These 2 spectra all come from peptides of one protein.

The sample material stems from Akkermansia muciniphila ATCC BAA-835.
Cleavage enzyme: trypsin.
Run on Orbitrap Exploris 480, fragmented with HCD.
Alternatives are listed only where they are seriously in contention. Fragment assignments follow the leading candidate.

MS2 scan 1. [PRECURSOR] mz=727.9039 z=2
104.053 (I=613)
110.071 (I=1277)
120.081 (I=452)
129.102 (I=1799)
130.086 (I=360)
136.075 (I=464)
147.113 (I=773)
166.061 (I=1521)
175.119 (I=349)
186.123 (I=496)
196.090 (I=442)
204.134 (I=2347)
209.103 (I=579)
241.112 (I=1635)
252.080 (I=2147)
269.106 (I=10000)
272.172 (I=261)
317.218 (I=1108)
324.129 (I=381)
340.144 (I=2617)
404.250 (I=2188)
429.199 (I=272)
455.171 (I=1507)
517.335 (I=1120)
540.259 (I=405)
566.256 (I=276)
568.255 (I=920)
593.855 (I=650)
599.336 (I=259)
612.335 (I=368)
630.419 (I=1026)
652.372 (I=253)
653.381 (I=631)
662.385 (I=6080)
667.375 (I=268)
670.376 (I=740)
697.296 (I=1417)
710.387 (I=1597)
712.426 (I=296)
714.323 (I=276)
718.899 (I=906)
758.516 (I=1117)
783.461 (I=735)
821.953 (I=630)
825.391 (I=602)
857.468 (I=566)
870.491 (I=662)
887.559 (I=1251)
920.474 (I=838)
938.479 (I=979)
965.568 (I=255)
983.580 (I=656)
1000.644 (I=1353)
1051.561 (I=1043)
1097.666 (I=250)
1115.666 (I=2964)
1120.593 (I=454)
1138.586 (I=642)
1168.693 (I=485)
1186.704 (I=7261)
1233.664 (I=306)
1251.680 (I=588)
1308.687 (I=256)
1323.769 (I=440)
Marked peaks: [(147.113, "y1"), (204.134, "y2"), (317.218, "y3"), (404.250, "y4"), (517.335, "y5"), (630.419, "y6"), (758.516, "y7"), (887.559, "y8"), (1000.644, "y9"), (1115.666, "y10"), (1186.704, "y11"), (593.855, "y11++"), (1323.769, "y12"), (662.385, "y12++"), (269.106, "b2"), (340.144, "b3"), (455.171, "b4"), (568.255, "b5"), (697.296, "b6"), (825.391, "b7"), (938.479, "b8"), (1051.561, "b9"), (1138.586, "b10"), (1251.680, "b11"), (1308.687, "b12"), (129.102, "y1-H2O"), (130.086, "y1-NH3"), (186.123, "y2-H2O"), (1097.666, "y10-H2O"), (1168.693, "y11-H2O"), (653.381, "y12-H2O++"), (920.474, "b8-H2O"), (1233.664, "b11-H2O"), (241.112, "a2"), (540.259, "a5"), (718.899, "precursor-H2O++"), (209.103, "internal HA"), (324.129, "internal HAD"), (429.199, "internal ADLE"), (104.053, "imm M"), (110.071, "imm H")]
Ranking:
1) MHADLEKLLSLGK (confidence 99%)

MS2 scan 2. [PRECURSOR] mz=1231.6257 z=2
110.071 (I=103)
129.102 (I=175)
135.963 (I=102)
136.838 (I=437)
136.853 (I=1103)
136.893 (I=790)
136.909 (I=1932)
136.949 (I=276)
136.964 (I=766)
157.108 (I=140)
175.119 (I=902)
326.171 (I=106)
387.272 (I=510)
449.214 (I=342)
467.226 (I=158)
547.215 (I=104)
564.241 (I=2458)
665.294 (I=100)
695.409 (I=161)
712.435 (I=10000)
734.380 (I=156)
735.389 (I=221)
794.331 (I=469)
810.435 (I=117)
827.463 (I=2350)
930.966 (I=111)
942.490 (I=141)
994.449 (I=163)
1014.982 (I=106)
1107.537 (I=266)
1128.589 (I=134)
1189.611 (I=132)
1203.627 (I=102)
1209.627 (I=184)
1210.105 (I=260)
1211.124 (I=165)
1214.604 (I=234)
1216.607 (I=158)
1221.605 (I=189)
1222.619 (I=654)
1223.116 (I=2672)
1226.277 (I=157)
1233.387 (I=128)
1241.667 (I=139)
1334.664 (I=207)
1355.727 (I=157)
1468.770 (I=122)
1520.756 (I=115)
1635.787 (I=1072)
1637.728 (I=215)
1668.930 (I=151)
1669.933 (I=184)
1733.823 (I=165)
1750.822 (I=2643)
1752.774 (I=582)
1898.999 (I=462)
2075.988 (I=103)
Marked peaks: [(175.119, "y1"), (387.272, "y3"), (712.435, "y6"), (827.463, "y7"), (942.490, "y8"), (1128.589, "y10"), (1241.667, "y11"), (1355.727, "y12"), (1668.930, "y15"), (1898.999, "y17"), (449.214, "b3"), (564.241, "b4"), (665.294, "b5"), (794.331, "b6"), (994.449, "b8"), (1107.537, "b9"), (1334.664, "b11"), (1520.756, "b13"), (1635.787, "b14"), (1750.822, "b15"), (2075.988, "b18"), (157.108, "y1-H2O"), (695.409, "y6-NH3"), (810.435, "y7-NH3"), (547.215, "b4-NH3"), (1222.619, "precursor-H2O++"), (1223.116, "precursor-NH3++"), (326.171, "internal PVE"), (1669.933, "y15 13C")]
Ranking:
1) RYEDTESLINLSVDDPVELVR (confidence 99%)

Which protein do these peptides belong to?
GreA/GreB family elongation factor (Amuc_0531, B2UNZ9).

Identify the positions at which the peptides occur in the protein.
MHADLEKLLSLGK (1-13), RYEDTESLINLSVDDPVELVR (84-104).

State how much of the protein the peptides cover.
6% of the sequence (34 out of 615 residues).